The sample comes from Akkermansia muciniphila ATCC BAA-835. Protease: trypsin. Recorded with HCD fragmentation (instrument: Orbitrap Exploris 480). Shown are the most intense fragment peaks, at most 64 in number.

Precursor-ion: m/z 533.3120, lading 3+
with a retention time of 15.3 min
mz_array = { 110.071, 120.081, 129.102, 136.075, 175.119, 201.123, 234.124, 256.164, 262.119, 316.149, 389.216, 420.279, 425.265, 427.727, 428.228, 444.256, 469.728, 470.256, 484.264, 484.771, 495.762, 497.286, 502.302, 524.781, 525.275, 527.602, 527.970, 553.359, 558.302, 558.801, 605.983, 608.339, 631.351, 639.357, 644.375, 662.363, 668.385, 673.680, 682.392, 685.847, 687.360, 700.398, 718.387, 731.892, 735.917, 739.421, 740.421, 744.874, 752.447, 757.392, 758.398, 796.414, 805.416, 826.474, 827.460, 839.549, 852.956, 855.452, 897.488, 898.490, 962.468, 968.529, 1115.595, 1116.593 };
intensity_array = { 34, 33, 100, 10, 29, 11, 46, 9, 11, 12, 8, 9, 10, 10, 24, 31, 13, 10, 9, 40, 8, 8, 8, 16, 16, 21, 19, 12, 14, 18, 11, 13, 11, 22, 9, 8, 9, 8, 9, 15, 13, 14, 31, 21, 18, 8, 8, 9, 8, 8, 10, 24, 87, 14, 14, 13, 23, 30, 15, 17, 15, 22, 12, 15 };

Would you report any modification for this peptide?
None to report.

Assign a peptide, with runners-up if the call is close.
KAALVFAASADKHIR
Conf.: 0.99

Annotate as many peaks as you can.
y1 +R = 175.119, y3 +HI = 425.265, y4 +K = 553.359, y5 +D = 668.385, y6 +A = 739.421, y8 +AS = 897.488, y9 +A = 968.529, y9^2 = 484.771, y10 +F = 1115.595, y10^2 = 558.302, AAL internal = 256.164, Imm-H = 110.071, Imm-F = 120.081, y10^2+i = 558.801, y8+i = 898.490, y10+i = 1116.593
Probably co-isolated: SDLIHINQK [z=2] - b3 = 316.149, y3 = 389.216, y4 = 502.302, y5 = 639.357, y6 = 752.447